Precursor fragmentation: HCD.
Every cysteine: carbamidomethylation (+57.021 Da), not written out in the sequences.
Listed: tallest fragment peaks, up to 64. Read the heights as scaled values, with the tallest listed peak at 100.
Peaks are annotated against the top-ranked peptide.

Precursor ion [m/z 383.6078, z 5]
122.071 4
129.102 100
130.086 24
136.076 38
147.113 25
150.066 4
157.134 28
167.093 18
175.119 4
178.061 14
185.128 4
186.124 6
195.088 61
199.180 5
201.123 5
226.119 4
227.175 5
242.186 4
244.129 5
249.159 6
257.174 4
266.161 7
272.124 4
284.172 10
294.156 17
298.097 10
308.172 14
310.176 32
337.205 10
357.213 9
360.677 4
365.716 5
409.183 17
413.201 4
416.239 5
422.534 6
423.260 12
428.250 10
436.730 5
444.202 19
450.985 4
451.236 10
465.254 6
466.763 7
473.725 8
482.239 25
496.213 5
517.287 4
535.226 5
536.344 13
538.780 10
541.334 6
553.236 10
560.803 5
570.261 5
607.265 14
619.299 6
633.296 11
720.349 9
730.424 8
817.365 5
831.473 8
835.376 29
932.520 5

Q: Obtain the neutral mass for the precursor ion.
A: Evaluating 5 × (m/z − 1.00728) gives 1913.003 Da.

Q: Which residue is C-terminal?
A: Lysine [K].

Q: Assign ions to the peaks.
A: y1 at 147.113 | y2 at 310.176 | y3 at 423.260 | y4 at 536.344 | y5(2+) at 337.205 | y6 at 730.424 | y6(2+) at 365.716 | y7 at 831.473 | y7(2+) at 416.239 | y8 at 932.520 | y8(2+) at 466.763 | y9(2+) at 517.287 | y10(2+) at 560.803 | b3 at 308.172 | y1-H2O at 129.102 | y1-NH3 at 130.086 | internal GHV at 294.156 | internal GHVD at 409.183 | imm. Y at 136.076

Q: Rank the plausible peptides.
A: IGHVDSGKSTTTGHLIYK (99%)

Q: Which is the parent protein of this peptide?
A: Elongation factor 1-alpha 1 (EEF1A1, P68104), residues 13 to 30 (other genes whose proteins hold it: 2).

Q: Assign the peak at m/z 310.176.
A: The ion y2 gives the peak at m/z 310.176; it corresponds to the last 2 residues (YK), charge 1+.